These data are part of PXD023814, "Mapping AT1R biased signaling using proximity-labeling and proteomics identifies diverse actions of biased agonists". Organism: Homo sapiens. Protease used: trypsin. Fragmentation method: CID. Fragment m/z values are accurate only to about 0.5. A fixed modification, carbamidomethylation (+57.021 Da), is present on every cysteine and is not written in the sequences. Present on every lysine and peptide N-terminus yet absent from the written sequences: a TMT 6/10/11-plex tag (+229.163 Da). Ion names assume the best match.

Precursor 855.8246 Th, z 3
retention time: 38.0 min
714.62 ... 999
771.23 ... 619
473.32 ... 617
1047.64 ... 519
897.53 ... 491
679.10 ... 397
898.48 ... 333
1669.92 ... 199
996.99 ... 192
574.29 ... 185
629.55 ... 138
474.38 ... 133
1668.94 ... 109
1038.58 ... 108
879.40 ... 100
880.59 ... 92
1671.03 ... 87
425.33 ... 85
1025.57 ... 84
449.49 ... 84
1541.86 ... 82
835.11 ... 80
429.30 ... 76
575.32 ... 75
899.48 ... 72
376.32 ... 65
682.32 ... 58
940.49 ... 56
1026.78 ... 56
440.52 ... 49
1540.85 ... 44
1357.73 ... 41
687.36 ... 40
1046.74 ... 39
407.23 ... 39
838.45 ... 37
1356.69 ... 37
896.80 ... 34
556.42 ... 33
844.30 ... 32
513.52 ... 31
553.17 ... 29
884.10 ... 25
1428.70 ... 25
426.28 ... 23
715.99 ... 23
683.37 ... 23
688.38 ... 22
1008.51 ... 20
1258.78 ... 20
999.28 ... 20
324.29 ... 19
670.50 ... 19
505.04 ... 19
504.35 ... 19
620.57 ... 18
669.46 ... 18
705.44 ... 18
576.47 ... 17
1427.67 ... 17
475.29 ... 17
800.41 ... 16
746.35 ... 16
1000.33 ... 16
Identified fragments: {"b12²⁺": 714.62, "b13²⁺": 771.23, "y2": 473.32, "y6": 897.53, "b11²⁺": 679.10, "b17²⁺": 996.99, "y3": 574.29, "b10²⁺": 629.55, "y2+i": 474.38, "b14": 1668.94, "y6-H2O": 879.40, "y7": 1025.57, "y6²⁺": 449.49, "b2": 429.30, "y3+i": 575.32, "y1": 376.32, "b5": 682.32, "b13": 1540.85, "y4": 687.36, "b11": 1356.69, "y3-H2O": 556.42, "y7²⁺": 513.52, "b5+i": 683.37, "y4+i": 688.38, "b12": 1427.67}
Possible identities:
1. AQPGVSETEEVALQPLLTPK | confident
Calculated mass: 2564.4467 Da; Share of listed intensity explained: 66%; Protein: Palmitoyltransferase ZDHHC5 (ZDHHC5, Q9C0B5); Protein positions: 642-661; Stretches of unproven order: A1-Q2, P3-V5, S6-E10, P15-L16